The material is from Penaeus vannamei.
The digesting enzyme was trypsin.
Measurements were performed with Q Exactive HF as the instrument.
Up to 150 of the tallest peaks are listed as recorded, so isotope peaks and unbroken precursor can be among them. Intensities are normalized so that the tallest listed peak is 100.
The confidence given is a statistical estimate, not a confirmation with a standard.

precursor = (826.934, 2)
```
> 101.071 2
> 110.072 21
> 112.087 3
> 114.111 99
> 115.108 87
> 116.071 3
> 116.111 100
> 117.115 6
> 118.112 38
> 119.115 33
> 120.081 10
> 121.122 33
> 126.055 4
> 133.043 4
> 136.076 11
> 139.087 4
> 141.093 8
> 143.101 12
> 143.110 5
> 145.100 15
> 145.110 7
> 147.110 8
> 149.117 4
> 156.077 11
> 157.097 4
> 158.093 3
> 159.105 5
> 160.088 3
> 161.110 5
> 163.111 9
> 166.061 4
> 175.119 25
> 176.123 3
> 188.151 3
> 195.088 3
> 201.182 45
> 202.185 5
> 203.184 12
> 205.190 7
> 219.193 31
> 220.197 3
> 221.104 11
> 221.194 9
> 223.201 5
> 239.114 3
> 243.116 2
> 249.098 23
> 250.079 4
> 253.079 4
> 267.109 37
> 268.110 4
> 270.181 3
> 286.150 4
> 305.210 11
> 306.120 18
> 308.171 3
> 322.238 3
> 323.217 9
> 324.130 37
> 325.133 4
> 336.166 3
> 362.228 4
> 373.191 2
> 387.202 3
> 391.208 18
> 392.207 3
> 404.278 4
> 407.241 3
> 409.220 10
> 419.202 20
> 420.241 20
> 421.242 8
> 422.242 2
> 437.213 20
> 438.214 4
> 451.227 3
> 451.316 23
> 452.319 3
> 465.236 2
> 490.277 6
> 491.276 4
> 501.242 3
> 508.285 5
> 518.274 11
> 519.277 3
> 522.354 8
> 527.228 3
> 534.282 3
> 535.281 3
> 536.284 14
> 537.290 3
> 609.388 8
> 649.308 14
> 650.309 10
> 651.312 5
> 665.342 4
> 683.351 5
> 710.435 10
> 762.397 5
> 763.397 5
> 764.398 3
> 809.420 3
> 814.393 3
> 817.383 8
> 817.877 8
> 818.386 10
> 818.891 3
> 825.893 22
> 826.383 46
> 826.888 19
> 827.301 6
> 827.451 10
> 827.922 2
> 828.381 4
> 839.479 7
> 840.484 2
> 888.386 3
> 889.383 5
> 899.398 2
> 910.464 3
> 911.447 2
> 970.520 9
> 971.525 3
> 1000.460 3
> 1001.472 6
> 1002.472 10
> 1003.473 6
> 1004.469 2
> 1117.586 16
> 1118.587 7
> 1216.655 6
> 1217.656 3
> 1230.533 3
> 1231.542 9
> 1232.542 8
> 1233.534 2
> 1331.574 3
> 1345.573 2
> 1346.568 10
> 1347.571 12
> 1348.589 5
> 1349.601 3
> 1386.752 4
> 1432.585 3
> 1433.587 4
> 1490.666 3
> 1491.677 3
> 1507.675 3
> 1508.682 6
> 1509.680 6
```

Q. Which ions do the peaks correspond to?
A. 451.316 y1 +K(itraq8) | 522.354 y2 +A | 609.388 y3 +S | 710.435 y4 +T | 839.479 y5 +E | 970.520 y6 +M | 1117.586 y7 +F | 1216.655 y8 +V | 1386.752 y10 +GL | 267.109 b2 +EH | 324.130 b3 +G | 437.213 b4 +L | 536.284 b5 +V | 683.351 b6 +F | 814.393 b7 +M | 249.098 b2-18 | 306.120 b3-18 | 419.202 b4-18 | 518.274 b5-18 | 665.342 b6-18 | 239.114 a2 | 409.220 a4 | 508.285 a5 | 270.181 internal GLV | 308.171 internal HGL | 407.241 internal HGLV | 110.072 H immonium | 305.210 tag ion | 114.111 tag reporter | 115.108 tag reporter | 116.111 tag reporter | 117.115 tag reporter | 118.112 tag reporter | 119.115 tag reporter | 121.122 tag reporter | 268.110 b2 13C | 325.133 b3 13C | 438.214 b4 13C | 452.319 y1 13C | 519.277 b5-18 13C | 537.290 b5 13C | 840.484 y5 13C | 971.525 y6 13C | 1118.587 y7 13C | 1217.656 y8 13C

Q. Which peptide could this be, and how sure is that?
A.
#1 EHGLVFMETSAK(itraq8): confident

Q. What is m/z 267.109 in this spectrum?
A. m/z 267.109 is assigned as b2, that is, the first 2 residues (EH), charge 1+.

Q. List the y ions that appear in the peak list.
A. y1, y2, y3, y4, y5, y6, y7, y8 and y10.

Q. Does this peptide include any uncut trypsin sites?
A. None present.